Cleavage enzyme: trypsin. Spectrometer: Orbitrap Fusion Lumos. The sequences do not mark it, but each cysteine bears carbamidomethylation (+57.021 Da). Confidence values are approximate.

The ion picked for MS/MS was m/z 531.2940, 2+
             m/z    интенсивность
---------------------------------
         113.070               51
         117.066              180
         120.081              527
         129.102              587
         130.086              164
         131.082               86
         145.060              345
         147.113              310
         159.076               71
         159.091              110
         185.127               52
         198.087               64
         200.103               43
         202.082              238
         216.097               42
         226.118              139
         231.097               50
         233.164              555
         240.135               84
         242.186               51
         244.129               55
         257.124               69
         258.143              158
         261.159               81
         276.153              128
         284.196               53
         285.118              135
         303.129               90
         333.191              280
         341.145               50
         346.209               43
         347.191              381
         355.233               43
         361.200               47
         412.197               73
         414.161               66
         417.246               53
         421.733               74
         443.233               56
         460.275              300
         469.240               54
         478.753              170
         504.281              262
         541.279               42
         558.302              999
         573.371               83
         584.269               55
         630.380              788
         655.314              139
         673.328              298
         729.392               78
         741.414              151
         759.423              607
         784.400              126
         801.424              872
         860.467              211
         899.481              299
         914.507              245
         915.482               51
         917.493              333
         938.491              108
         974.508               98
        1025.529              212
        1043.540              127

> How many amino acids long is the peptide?
It has 8 residues.

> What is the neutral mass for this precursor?
1060.573 Da = 2 × (m/z − 1.00728).

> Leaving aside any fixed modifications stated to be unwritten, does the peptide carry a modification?
No, nothing to report.

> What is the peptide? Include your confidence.
FLKDPQWK
Probability correct: 99%
Lower-ranked matches: n/a

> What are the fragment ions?
120.081 [F immonium], 129.102 [y1-H2O], 130.086 [y1-NH3], 147.113 [y1], 159.091 [W immonium], 226.118 [int. PQ], 233.164 [a2], 242.186 [int. LK], 244.129 [b4-NH3^2+], 261.159 [b2], 333.191 [y2], 341.145 [int. DPQ], 412.197 [int. PQW], 469.240 [int. KDPQ], 504.281 [b4], 541.279 [y4-NH3], 558.302 [y4], 655.314 [y5-H2O], 673.328 [y5], 729.392 [b6], 784.400 [y6-NH3], 801.424 [y6], 914.507 [y7]

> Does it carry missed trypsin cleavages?
Missed cleavage count: 1; located after K3.

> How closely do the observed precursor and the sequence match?
Calculated m/z 531.2926 implies an error of +2.7 ppm.

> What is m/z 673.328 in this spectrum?
m/z 673.328 = y5; the last 5 residues (DPQWK), charge 1+.